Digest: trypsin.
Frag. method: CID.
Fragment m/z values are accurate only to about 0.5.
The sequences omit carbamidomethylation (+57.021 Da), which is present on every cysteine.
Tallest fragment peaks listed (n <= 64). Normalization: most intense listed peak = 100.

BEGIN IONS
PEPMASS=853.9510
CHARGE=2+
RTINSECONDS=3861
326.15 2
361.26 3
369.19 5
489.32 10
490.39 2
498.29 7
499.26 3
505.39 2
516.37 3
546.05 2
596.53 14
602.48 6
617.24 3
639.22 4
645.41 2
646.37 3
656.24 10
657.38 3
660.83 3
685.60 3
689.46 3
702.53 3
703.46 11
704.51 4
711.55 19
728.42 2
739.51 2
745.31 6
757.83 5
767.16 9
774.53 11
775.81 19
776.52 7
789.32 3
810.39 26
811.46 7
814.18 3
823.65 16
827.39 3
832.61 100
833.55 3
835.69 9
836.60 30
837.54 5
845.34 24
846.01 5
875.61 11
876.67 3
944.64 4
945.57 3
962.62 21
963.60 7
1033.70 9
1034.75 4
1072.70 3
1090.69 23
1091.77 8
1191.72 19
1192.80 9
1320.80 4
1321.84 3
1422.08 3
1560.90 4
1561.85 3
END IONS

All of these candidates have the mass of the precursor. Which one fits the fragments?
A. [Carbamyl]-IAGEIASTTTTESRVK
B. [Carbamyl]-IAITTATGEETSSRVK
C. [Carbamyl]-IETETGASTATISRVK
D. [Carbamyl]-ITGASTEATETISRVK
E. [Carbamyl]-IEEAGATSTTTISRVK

Option: C; peptide: [Carbamyl]-IETETGASTATISRVK. The number of matched b and y ions is 5 for A, 3 for B, 21 for C, 9 for D and 8 for E.

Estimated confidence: 85%
Fragment matches:
  489.32 y4
  602.48 y5
  703.46 y6
  774.53 y7
  875.61 y8
  962.62 y9
  1033.70 y10
  1090.69 y11
  546.05 y11++
  1191.72 y12
  596.53 y12++
  1320.80 y13
  711.55 y14++
  775.81 y15++
  516.37 b4
  617.24 b5
  745.31 b7
  832.61 b8
  1560.90 b15
  944.64 y9-H2O
  1072.70 y11-H2O
  767.16 y15-H2O++
  369.19 b3-H2O
  498.29 b4-H2O
  656.24 b6-H2O
  646.37 a6
  490.39 y4 iso1
  657.38 b6-H2O iso1
  704.51 y6 iso1
  833.55 b8 iso1
  876.67 y8 iso1
  963.60 y9 iso1
  1034.75 y10 iso1
  1091.77 y11 iso1
  1192.80 y12 iso1
  1321.84 y13 iso1
  1561.85 b15 iso1